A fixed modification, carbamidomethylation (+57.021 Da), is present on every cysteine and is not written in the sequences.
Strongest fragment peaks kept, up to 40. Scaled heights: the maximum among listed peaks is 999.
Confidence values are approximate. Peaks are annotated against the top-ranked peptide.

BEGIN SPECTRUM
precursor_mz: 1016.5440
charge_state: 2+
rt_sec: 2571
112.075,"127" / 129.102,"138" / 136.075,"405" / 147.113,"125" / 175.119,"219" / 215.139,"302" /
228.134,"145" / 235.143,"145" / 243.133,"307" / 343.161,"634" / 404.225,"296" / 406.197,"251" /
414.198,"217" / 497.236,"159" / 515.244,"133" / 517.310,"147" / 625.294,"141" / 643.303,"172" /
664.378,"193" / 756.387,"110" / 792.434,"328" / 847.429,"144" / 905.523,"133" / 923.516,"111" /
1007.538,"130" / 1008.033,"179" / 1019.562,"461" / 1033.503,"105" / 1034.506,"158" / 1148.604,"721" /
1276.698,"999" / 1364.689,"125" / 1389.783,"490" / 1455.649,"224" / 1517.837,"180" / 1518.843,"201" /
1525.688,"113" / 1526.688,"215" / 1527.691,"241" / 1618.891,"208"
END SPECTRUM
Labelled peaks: 175.119 y1 +R, 404.225 y3 +TQ, 517.310 y4 +I, 664.378 y5 +F, 792.434 y6 +Q, 905.523 y7 +I, 1019.562 y8 +N, 1148.604 y9 +E, 1276.698 y10 +K, 1389.783 y11 +I, 1517.837 y12 +Q, 1618.891 y13 +T, 923.516 y15++ +K[+27.9949]A, 343.161 b3 +ADK[+27.9949], 414.198 b4 +A, 515.244 b5 +T, 643.303 b6 +Q, 756.387 b7 +I, 497.236 b5-H2O, 625.294 b6-H2O, 1007.538 precursor-H2O++, 1008.033 precursor-NH3++, 215.139 IT internal, 228.134 K[+27.9949]A internal, 1518.843 y12 isotope
Best match: ADK[+27.9949]ATQIKENIQFITQR
Probability: 0.90
Mods: formylation on K3
Molecular formula: C88H146N26O29
Calculated monoisotopic mass: 2031.0749 Da
Precursor error: -0.7 ppm
Residues the ladder does not order: A1-D2, T15-Q16

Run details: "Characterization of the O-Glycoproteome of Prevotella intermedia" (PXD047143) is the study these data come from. Source organism: Prevotella intermedia ATCC 25611 = DSM 20706. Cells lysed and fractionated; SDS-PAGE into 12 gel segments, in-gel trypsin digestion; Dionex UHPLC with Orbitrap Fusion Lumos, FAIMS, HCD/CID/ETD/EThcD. The peptides come from proteins digested with trypsin. Mass spectrometer: Orbitrap Fusion Lumos.